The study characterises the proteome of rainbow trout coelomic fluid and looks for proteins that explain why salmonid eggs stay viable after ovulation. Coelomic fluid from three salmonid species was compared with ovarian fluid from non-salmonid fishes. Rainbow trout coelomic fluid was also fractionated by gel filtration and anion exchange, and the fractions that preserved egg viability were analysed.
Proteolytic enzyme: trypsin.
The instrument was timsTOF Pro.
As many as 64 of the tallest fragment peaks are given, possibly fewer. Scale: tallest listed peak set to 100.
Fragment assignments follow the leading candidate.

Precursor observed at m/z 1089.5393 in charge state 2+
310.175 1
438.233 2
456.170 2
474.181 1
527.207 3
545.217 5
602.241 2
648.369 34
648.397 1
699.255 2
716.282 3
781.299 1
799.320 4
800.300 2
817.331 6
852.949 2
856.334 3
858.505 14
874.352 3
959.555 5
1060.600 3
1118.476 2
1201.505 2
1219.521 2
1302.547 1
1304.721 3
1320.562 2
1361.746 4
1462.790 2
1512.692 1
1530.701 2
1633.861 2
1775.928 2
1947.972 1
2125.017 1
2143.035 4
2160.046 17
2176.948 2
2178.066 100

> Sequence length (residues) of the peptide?
Its length is 21 residues.

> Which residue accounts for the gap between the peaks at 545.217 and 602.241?
Here the gap is 57.024, a match for glycine (G) with its residue mass of 57.021.

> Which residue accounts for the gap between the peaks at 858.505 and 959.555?
Taking the difference yields 101.050, in agreement with threonine (T), residue mass 101.048.

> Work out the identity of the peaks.
* 310.175 = y2
* 438.233 = y3
* 456.170 = b5-H2O
* 474.181 = b5
* 527.207 = b6-H2O
* 545.217 = b6
* 602.241 = b7
* 648.369 = y5
* 699.255 = b8-NH3
* 716.282 = b8
* 799.320 = b9-H2O
* 800.300 = b9-NH3
* 817.331 = b9
* 852.949 = y16(2+)
* 856.334 = b10-H2O
* 858.505 = y7
* 874.352 = b10
* 959.555 = y8
* 1060.600 = y9
* 1118.476 = b12
* 1201.505 = b13-H2O
* 1219.521 = b13
* 1302.547 = b14-H2O
* 1304.721 = y11
* 1320.562 = b14
* 1361.746 = y12
* 1462.790 = y13
* 1512.692 = b16-H2O
* 1530.701 = b16
* 1633.861 = y15
* 1775.928 = y17
* 1947.972 = y19
* 2178.066 = prec

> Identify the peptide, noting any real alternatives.
1. ETGDAAGNTGPFTTPIPLQYK (almost certain)